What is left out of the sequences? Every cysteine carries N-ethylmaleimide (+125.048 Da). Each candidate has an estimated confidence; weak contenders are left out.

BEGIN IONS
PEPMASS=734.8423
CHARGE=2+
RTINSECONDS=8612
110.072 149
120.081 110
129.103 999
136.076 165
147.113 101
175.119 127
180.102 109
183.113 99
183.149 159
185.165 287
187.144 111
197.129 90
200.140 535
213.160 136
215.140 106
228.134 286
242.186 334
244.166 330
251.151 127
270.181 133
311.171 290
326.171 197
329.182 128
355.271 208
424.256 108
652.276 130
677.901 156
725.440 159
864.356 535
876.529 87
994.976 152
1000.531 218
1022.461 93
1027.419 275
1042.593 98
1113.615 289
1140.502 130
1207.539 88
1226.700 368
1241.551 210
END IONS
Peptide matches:
#1 NLTLYPDYCNK (prob. 99%)
Modifications: only the fixed ones
Calculated mass: 1467.6704 Da
Precursor mass error: -0.3 ppm
Share of listed intensity explained: 46%
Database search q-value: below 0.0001
Taxon: Drosophila melanogaster
Observed mass: 1467.670 Da
What each peak is:
129.103	y1-H2O
200.140	a2
864.356	y6
311.171	b3-H2O
228.134	b2
1027.419	y7
1241.551	y9
136.076	Y immonium
1140.502	y8
652.276	y4
329.182	b3
424.256	b4-H2O
147.113	y1
Probable co-eluting peptide: IKILNEEILGTPK (2+), giving b2 242.186, y2 244.166, b3 355.271, y9 1000.531, y10 1113.615, y11 1226.700

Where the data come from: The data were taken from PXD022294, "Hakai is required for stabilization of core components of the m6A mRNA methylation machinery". The sample was obtained from Drosophila melanogaster. Experimental condition: strain: S2R+; material: cells; genotype: control knockdown (lacZ dsRNA). Enzymatic digestion was performed using trypsin. Instrument: Q Exactive Plus; fragmentation: HCD.